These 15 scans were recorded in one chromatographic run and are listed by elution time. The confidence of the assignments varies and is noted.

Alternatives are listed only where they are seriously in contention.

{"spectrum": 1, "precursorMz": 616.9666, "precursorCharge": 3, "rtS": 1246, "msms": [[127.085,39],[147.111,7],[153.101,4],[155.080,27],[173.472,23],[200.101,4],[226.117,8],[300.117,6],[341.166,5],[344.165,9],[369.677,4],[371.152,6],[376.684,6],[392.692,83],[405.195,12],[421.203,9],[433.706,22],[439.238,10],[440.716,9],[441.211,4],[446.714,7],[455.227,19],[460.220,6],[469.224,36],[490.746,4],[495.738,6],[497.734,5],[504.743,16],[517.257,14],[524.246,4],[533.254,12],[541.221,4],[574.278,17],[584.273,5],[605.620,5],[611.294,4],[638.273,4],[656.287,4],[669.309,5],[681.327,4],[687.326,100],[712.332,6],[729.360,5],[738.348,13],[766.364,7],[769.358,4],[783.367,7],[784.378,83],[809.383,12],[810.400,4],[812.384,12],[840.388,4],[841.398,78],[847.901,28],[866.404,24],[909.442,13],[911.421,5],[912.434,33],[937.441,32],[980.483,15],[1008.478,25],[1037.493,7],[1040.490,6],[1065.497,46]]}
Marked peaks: {"147.111": "y1", "517.257": "y5", "574.278": "y6", "687.326": "y7", "344.165": "y7++", "784.378": "y8", "392.692": "y8++", "841.398": "y9", "421.203": "y9++", "912.434": "y10", "1040.490": "y12", "812.384": "y18++", "847.901": "y19++", "155.080": "b2", "226.117": "b3", "439.238": "b5", "738.348": "b8", "369.677": "b8++", "809.383": "b9", "405.195": "b9++", "866.404": "b10", "433.706": "b10++", "937.441": "b11", "469.224": "b11++", "1008.478": "b12", "504.743": "b12++", "1065.497": "b13", "533.254": "b13++", "669.309": "y7-H2O", "766.364": "y8-H2O", "460.220": "b11-H2O++", "495.738": "b12-H2O++", "524.246": "b13-H2O++", "127.085": "a2", "909.442": "a11", "980.483": "a12", "200.101": "internal-AGA", "300.117": "internal-P[Oxidation]GE", "371.152": "internal-P[Oxidation]GEA", "541.221": "internal-P[Oxidation]GPSGE"}
Best candidate: GPAGRP[Oxidation]GEAGAAGPP[Oxidation]GPSGEK (0.70)

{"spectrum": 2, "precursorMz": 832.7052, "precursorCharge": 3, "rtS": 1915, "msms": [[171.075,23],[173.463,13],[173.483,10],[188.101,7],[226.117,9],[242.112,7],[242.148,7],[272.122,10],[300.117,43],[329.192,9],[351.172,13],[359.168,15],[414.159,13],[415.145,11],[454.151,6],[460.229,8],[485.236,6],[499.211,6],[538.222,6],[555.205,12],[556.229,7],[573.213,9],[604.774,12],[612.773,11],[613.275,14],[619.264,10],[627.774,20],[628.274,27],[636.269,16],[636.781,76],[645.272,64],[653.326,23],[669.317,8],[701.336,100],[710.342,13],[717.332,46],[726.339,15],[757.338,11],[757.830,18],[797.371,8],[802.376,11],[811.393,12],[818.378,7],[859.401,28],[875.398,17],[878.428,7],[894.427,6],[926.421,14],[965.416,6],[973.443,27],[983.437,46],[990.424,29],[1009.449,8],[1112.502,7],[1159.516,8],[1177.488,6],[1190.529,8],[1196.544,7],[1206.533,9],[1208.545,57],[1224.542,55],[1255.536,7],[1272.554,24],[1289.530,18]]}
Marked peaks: {"329.192": "y3", "460.229": "y4", "701.336": "y7", "351.172": "y7++", "802.376": "y8", "859.401": "y9", "973.443": "y10", "1159.516": "y12", "1272.554": "y13", "636.781": "y13++", "757.338": "y16++", "499.211": "b6", "556.229": "b7", "797.371": "b9", "983.437": "b11", "1224.542": "b14", "612.773": "b14++", "1255.536": "y13-NH3", "627.774": "y13-H2O++", "628.274": "y13-NH3++", "538.222": "b7-H2O", "965.416": "b11-H2O", "1206.533": "b14-H2O", "1196.544": "a14", "171.075": "internal-GP[Oxidation]", "226.117": "internal-GPA", "242.112": "internal-AGP[Oxidation]", "242.148": "internal-P[Oxidation]K", "272.122": "internal-GTP[Oxidation]", "300.117": "internal-GEP[Oxidation]", "414.159": "internal-P[Oxidation]GEN", "613.275": "b14++ 13C"}
Best candidate: GDTGPAGP[Oxidation]KGEP[Oxidation]GAP[Oxidation]GENGTP[Oxidation]GAMGPR (0.35)

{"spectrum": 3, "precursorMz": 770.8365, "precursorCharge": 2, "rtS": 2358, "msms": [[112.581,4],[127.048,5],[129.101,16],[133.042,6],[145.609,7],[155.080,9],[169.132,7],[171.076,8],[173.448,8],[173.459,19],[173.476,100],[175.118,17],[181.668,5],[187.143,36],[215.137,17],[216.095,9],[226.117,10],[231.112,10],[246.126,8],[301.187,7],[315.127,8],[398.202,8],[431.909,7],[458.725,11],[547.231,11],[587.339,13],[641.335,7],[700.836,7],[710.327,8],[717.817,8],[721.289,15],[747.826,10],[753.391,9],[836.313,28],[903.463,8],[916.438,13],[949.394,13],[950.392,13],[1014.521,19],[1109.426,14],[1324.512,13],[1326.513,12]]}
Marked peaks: {"175.118": "y1", "547.231": "y4", "721.289": "y6", "836.313": "y7", "949.394": "y8", "1109.426": "y9", "1324.512": "y11", "215.137": "b2", "187.143": "a2", "133.042": "Imm-C(cam)", "950.392": "y8 13C"}
Best candidate: TISQC[Carbamidomethyl]IDSSPC[Carbamidomethyl]DR isolated at M+2 (0.99)
Explained intensity: 32%
Bond coverage: 7 of 12

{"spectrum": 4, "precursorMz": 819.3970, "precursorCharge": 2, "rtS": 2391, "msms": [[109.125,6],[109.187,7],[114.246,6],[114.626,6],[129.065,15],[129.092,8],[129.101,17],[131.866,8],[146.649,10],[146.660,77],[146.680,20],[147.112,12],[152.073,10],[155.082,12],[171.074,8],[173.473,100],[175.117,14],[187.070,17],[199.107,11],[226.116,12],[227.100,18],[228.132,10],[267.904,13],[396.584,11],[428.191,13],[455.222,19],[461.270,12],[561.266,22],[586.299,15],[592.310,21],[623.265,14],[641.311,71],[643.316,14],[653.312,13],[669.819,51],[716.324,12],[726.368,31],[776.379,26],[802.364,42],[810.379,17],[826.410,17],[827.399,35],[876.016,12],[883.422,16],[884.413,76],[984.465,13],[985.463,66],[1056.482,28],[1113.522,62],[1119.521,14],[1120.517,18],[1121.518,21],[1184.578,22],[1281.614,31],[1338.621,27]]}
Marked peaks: {"175.117": "y1", "586.299": "y5", "643.316": "y6", "827.399": "y8", "884.413": "y9", "985.463": "y10", "1113.522": "y12", "1184.578": "y13", "1281.614": "y14", "641.311": "y14++", "1338.621": "y15", "669.819": "y15++", "726.368": "y16++", "187.070": "b2", "810.379": "precursor-H2O++", "129.065": "internal-AG", "155.082": "internal-GP", "226.116": "internal-PQ", "455.222": "internal-PAGATG"}
Best candidate: GEIGPAGATGPSGPQGQ[Deamidated]R (0.55); alternatively GEIGPAGATGPSGPQ[Deamidated]GQR (0.40)
The doubt is over which residue is modified.

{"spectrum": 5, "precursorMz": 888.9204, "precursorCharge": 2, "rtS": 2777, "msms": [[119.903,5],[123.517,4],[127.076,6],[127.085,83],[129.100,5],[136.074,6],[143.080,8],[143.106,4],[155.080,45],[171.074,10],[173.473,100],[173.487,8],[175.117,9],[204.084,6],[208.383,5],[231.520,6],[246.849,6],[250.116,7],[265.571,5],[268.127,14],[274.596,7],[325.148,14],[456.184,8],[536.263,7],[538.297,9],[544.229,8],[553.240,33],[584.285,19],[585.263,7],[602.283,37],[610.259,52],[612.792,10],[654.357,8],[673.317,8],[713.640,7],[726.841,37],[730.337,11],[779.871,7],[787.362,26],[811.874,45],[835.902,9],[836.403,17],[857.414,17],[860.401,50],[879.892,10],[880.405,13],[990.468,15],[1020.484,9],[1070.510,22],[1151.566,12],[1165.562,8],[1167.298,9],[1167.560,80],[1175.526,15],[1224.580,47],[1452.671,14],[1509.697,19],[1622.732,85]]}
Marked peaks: {"175.117": "y1", "602.283": "y6", "673.317": "y7", "730.337": "y8", "787.362": "y9", "1070.510": "y12", "1167.560": "y13", "584.285": "y13++", "1224.580": "y14", "612.792": "y14++", "1452.671": "y16", "726.841": "y16++", "1509.697": "y17", "1622.732": "y18", "811.874": "y18++", "860.401": "y19++", "155.080": "b2", "268.127": "b3", "325.148": "b4", "553.240": "b6", "610.259": "b7", "990.468": "b11", "1175.526": "b14", "585.263": "y6-NH3", "250.116": "b3-H2O", "127.085": "a2", "880.405": "precursor-NH3++", "143.080": "internal-P[Oxidation]G-CO", "171.074": "internal-P[Oxidation]G", "456.184": "internal-P[Oxidation]GPMG"}
Best candidate: GPP[Oxidation]GPMGPP[Oxidation]GLGGAP[Oxidation]GEAGR (0.75)

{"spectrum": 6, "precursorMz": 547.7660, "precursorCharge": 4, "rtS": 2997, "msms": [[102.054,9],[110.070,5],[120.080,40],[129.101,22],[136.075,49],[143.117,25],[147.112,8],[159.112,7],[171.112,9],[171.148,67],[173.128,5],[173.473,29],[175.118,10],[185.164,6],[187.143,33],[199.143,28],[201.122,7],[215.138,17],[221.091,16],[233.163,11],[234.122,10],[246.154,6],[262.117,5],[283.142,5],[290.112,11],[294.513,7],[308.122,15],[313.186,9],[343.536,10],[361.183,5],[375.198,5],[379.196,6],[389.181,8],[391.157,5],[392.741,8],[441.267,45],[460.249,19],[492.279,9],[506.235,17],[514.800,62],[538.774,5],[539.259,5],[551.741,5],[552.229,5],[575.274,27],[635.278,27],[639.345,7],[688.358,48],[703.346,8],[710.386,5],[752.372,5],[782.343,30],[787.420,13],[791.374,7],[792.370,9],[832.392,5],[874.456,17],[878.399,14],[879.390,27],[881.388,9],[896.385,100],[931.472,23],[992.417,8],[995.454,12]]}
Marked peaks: {"147.112": "y1", "703.346": "y6", "832.392": "y7", "992.417": "y8", "492.279": "b4", "639.345": "b5", "710.386": "b6", "129.101": "y1-H2O", "551.741": "y9-H2O++", "552.229": "y9-NH3++", "102.054": "Imm-E", "110.070": "Imm-H", "120.080": "Imm-F", "136.075": "Imm-Y"}
Best candidate: KTVYFAEEVQC[Carbamidomethyl]EGQSFHK isolated at M+1 (0.60)

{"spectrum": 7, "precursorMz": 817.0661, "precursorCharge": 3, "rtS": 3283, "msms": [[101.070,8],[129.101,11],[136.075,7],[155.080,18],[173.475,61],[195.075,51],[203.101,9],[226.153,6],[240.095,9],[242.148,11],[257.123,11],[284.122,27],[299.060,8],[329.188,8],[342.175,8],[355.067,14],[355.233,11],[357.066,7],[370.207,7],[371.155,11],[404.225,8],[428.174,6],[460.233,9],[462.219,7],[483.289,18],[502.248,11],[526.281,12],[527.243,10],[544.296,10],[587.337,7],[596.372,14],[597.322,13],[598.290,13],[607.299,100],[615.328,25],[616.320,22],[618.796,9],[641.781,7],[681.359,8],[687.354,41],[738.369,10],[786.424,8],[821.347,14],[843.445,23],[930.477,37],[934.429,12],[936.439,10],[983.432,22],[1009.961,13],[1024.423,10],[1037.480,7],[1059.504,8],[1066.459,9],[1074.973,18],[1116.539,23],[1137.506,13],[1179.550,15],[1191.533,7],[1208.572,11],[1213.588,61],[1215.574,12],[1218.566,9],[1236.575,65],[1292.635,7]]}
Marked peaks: {"329.188": "y3", "460.233": "y4", "616.320": "y6", "687.354": "y7", "786.424": "y8", "843.445": "y9", "930.477": "y10", "1116.539": "y12", "1213.588": "y13", "607.299": "y13++", "428.174": "b5", "983.432": "b11", "1137.506": "b13", "1236.575": "b14", "618.796": "b14++", "598.290": "y13-H2O++", "1218.566": "b14-H2O", "155.080": "internal-GP", "242.148": "internal-P[Oxidation]K", "284.122": "internal-GEP", "370.207": "internal-AGP[Oxidation]K", "371.155": "internal-DTGP", "527.243": "internal-PGESGV"}
Best candidate: GDTGPAGP[Oxidation]KGEPGVPGESGVAGVMGPR (0.25); alternatively GDTGPAGPKGEP[Oxidation]GVPGESGVAGVMGPR (0.05); alternatively GDTGP[Oxidation]AGPKGEPGVPGESGVAGVMGPR (0.05)
The doubt is over which residue is modified.

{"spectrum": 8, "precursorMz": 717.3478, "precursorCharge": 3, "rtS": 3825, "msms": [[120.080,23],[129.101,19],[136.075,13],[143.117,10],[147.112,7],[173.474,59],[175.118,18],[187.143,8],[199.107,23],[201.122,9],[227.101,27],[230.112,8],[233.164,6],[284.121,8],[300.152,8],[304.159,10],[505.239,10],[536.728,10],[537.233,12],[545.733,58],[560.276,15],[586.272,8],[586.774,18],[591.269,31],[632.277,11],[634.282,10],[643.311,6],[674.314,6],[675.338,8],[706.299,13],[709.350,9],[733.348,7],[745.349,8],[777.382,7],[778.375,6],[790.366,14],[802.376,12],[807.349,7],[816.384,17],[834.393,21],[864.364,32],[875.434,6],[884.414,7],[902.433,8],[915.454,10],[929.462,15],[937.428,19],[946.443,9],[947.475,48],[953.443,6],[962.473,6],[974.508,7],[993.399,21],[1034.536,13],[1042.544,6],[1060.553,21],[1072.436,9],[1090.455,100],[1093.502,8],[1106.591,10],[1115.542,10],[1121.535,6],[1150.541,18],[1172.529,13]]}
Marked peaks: {"175.118": "y1", "304.159": "y2", "591.269": "y5", "706.299": "y6", "807.349": "y7", "864.364": "y8", "993.399": "y9", "1090.455": "y10", "545.733": "y10++", "586.272": "b6", "733.348": "b7", "834.393": "b8", "947.475": "b9", "1060.553": "b10", "1072.436": "y10-H2O", "536.728": "y10-H2O++", "953.443": "y17-NH3++", "816.384": "b8-H2O", "929.462": "b9-H2O", "1042.544": "b10-H2O", "143.117": "a2", "199.107": "internal-PE-CO", "227.101": "internal-PE", "284.121": "internal-PEG", "120.080": "Imm-F", "537.233": "y10-H2O++ 13C"}
Best candidate: AVGKDDFTLIPEGTN[Deamidated]GTEER (0.99)
Explained intensity: 57%
Bond coverage: 12 of 19

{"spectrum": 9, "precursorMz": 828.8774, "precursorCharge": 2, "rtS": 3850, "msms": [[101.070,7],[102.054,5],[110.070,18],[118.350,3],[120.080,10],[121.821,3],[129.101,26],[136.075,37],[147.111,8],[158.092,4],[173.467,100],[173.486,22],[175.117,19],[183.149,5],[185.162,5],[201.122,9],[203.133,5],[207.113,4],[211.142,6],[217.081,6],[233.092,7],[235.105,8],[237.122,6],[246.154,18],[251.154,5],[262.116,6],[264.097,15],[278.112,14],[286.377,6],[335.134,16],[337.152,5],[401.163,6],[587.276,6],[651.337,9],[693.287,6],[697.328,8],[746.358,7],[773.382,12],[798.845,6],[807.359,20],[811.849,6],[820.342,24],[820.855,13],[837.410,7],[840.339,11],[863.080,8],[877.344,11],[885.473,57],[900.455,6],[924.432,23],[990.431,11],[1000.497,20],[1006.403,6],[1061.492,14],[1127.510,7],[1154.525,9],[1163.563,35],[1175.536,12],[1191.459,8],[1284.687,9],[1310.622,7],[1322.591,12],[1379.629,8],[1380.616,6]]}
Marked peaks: {"175.117": "y1", "651.337": "y5", "837.410": "y7", "924.432": "y8", "1061.492": "y9", "1175.536": "y10", "1322.591": "y11", "697.328": "y12++", "264.097": "b2", "335.134": "b3", "820.342": "b7", "1006.403": "b9", "158.092": "y1-NH3", "102.054": "Imm-E", "110.070": "Imm-H", "120.080": "Imm-F", "136.075": "Imm-Y"}
Best candidate: [Carbamyl]-GYAFNHSADFETVR (0.80)

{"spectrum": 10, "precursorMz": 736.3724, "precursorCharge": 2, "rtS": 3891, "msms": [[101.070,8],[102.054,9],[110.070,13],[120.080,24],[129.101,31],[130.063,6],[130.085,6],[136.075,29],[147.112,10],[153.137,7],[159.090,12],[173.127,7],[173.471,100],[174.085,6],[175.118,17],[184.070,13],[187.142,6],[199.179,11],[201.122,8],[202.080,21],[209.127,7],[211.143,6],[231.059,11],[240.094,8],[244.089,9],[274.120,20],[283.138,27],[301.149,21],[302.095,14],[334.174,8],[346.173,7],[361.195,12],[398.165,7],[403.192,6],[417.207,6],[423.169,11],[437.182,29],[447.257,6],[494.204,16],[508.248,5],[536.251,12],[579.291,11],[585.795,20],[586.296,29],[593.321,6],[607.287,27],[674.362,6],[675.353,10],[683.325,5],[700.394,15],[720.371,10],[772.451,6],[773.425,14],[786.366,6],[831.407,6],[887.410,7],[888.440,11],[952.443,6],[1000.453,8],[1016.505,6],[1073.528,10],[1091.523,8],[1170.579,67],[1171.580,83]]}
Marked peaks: {"175.118": "y1", "361.195": "y2", "674.362": "y5", "773.425": "y6", "1016.505": "y8", "1073.528": "y9", "1170.579": "y10", "585.795": "y10++", "202.080": "b2", "301.149": "b3", "586.296": "y4-NH3", "184.070": "b2-H2O", "283.138": "b3-H2O", "174.085": "a2", "398.165": "internal-PGQD", "101.070": "Imm-Q", "102.054": "Imm-E", "159.090": "Imm-W", "1171.580": "y10 13C"}
Best candidate: NSVPGQDVALEWR isolated at M+1 (0.99)
Explained intensity: 40%
Bond coverage: 8 of 12
Protein match: Tapasin-related protein (H4Q32_017935, A0ABQ8LY15)
Organism: Labeo rohita

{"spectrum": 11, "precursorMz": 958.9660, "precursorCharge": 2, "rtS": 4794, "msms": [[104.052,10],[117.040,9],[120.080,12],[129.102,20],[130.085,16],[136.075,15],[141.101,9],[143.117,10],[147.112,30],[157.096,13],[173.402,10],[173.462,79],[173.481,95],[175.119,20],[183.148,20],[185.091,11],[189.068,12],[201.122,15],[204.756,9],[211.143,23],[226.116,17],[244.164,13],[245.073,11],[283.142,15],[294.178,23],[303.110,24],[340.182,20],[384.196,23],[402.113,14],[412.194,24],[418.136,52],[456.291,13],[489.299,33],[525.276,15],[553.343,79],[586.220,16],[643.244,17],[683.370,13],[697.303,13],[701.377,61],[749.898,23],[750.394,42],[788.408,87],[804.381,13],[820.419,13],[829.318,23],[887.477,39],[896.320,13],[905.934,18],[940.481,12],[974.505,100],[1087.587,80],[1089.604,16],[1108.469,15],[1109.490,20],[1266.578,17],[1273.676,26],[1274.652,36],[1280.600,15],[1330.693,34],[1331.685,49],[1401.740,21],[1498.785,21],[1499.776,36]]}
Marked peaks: {"147.112": "y1", "489.299": "y5", "701.377": "y7", "788.408": "y8", "887.477": "y9", "974.505": "y10", "1087.587": "y11", "1273.676": "y12", "1330.693": "y13", "1401.740": "y14", "1498.785": "y15", "749.898": "y15++", "189.068": "b2", "303.110": "b3", "418.136": "b4", "586.220": "b6", "643.244": "b7", "829.318": "b8", "129.102": "y1-H2O", "130.085": "y1-NH3", "683.370": "y7-H2O", "157.096": "internal-SP-CO", "185.091": "internal-SP", "201.122": "internal-LS", "226.116": "internal-PAG", "412.194": "internal-PAGW", "525.276": "internal-PAGWL", "104.052": "Imm-M", "750.394": "y15++ 13C", "1499.776": "y15 13C"}
Best candidate: MGNDPAGWLSVSPDTGAIK isolated at M+1 (0.99)
Explained intensity: 55%
Bond coverage: 13 of 18
Protein match: Cadherin-1 (ROHU_026754, A0A498MFD4)
Organism: Labeo rohita

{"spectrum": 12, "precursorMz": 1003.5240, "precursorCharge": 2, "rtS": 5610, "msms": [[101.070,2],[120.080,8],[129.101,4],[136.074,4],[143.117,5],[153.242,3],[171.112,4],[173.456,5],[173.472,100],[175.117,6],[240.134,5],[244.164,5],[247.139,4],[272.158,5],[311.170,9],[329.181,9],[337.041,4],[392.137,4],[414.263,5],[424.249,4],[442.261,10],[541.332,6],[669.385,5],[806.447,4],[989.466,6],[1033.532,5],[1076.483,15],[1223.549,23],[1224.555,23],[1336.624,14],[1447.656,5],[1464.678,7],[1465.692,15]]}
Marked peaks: {"175.117": "y1", "989.466": "y8", "1076.483": "y9", "1223.549": "y10", "1336.624": "y11", "1464.678": "y12", "171.112": "b2", "329.181": "b4", "442.261": "b5", "541.332": "b6", "669.385": "b7", "1447.656": "y12-NH3", "240.134": "b3-H2O", "311.170": "b4-H2O", "424.249": "b5-H2O", "143.117": "a2", "272.158": "internal-ISA", "101.070": "Imm-Q", "120.080": "Imm-F", "1224.555": "y10 13C", "1465.692": "y12 13C"}
Best candidate: GISALVQLFSSENQEVQR isolated at M+1 (0.99)
Explained intensity: 56%
Bond coverage: 9 of 17

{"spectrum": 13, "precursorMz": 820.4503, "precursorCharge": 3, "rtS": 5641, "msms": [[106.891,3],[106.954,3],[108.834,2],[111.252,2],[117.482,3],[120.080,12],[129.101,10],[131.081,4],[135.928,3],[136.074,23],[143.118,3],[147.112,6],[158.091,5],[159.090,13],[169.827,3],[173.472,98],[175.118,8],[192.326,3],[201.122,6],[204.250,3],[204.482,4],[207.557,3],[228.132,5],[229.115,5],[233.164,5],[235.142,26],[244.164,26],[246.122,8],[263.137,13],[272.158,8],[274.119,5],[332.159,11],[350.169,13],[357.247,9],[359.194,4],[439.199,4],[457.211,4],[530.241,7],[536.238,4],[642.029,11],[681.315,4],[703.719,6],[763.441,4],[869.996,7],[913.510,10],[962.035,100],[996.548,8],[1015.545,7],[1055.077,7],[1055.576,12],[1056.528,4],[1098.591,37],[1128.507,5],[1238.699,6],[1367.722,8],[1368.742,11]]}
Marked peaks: {"175.118": "y1", "763.441": "y13++", "869.996": "y15++", "913.510": "y16++", "962.035": "y17++", "1055.077": "y18++", "703.719": "y18+++", "1098.591": "y19++", "263.137": "b2", "350.169": "b3", "158.091": "y1-NH3", "332.159": "b3-H2O", "235.142": "a2", "228.132": "internal-VQ", "246.122": "internal-SW-CO", "274.119": "internal-SW", "120.080": "Imm-F", "136.074": "Imm-Y", "159.090": "Imm-W", "1055.576": "y18++ 13C"}
Best candidate: YVSWPSNVQELLRPTFPGVIR isolated at M+1 (0.90)
Explained intensity: 52%
Bond coverage: 7 of 20
Protein match: UDP-glucose ceramide glucosyltransferase-like 1 (ROHU_017340, A0A498NGH7)
Organism: Labeo rohita

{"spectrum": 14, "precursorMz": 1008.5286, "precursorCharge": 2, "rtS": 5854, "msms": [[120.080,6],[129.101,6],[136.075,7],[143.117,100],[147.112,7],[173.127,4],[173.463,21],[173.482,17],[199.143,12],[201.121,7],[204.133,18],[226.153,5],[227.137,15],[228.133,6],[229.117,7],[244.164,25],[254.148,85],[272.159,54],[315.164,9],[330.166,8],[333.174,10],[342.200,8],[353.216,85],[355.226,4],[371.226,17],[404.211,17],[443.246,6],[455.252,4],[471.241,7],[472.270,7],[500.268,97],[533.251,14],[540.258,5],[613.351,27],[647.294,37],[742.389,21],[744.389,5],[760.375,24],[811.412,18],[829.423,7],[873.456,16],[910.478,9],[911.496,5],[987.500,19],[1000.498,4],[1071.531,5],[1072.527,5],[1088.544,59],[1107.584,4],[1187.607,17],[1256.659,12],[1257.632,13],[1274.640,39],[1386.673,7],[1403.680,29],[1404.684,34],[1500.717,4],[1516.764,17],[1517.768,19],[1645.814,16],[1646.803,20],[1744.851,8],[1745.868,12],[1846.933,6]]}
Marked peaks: {"147.112": "y1", "204.133": "y2", "333.174": "y3", "404.211": "y4", "533.251": "y5", "647.294": "y6", "760.375": "y7", "873.456": "y8", "987.500": "y9", "1088.544": "y10", "1187.607": "y11", "1274.640": "y12", "1403.680": "y13", "1516.764": "y14", "1645.814": "y15", "272.159": "b2", "371.226": "b3", "500.268": "b4", "613.351": "b5", "742.389": "b6", "829.423": "b7", "1256.659": "b11", "129.101": "y1-H2O", "315.164": "y3-H2O", "1071.531": "y10-NH3", "1257.632": "y12-NH3", "1386.673": "y13-NH3", "254.148": "b2-H2O", "353.216": "b3-H2O", "811.412": "b7-H2O", "910.478": "b8-H2O", "143.117": "a1", "244.164": "a2", "472.270": "a4", "173.127": "internal-TV-CO", "201.121": "internal-TV", "228.133": "internal-NL", "229.117": "internal-VE", "342.200": "internal-VEL", "443.246": "internal-TVEL", "471.241": "internal-VELE", "1072.527": "y10-NH3 13C", "1404.684": "y13 13C", "1517.768": "y14 13C"}
Best candidate: [Carbamidomethyl]-ITVELESVTNLLNEAEGK (0.75)

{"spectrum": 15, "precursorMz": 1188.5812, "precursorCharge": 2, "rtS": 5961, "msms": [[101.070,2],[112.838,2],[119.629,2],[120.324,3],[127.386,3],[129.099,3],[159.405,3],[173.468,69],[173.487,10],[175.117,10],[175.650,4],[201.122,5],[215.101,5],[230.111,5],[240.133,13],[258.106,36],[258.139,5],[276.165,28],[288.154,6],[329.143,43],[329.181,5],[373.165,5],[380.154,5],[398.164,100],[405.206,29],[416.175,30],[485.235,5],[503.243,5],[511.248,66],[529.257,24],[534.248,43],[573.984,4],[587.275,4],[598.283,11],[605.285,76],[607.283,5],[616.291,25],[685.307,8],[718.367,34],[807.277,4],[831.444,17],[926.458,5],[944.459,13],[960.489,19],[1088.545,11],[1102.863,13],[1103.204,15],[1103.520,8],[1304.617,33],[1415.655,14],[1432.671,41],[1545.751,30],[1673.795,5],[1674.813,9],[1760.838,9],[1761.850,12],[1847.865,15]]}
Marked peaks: {"175.117": "y1", "276.165": "y2", "405.206": "y3", "534.248": "y4", "605.285": "y5", "718.367": "y6", "831.444": "y7", "960.489": "y8", "1088.545": "y9", "1304.617": "y11", "1432.671": "y12", "1545.751": "y13", "1673.795": "y14", "1760.838": "y15", "1847.865": "y16", "258.106": "b2", "329.143": "b3", "416.175": "b4", "529.257": "b5", "616.291": "b6", "944.459": "b9", "587.275": "y5-H2O", "1415.655": "y12-NH3", "398.164": "b4-H2O", "511.248": "b5-H2O", "598.283": "b6-H2O", "685.307": "b7-H2O", "926.458": "b9-H2O", "230.111": "a2", "201.122": "internal-SL", "288.154": "internal-SLS", "329.181": "internal-SQL", "101.070": "Imm-Q", "1761.850": "y15 13C"}
Best candidate: [Carbamyl]-DVASLSSQLQDTQELLAEETR (0.85)
Explained intensity: 80%
Bond coverage: 18 of 20
Protein match: Myosin-11-like isoform X1 (ROHU_015601, A0A498NNZ3)
Organism: Labeo rohita

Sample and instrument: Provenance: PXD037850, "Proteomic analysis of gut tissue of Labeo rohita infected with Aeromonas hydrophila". In terms of species, the sample is from Labeo rohita. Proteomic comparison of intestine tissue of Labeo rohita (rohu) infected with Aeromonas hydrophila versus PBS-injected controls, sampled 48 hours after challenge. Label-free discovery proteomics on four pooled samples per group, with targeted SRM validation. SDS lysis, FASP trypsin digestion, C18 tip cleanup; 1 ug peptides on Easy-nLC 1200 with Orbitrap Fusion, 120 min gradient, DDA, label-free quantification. Conditions of this sample: material: intestine tissue; treatment: vehicle (PBS injection); time: 48 hours post infection. Enzyme used for proteolysis: trypsin. MS/MS on Orbitrap Fusion, fragmentation by HCD.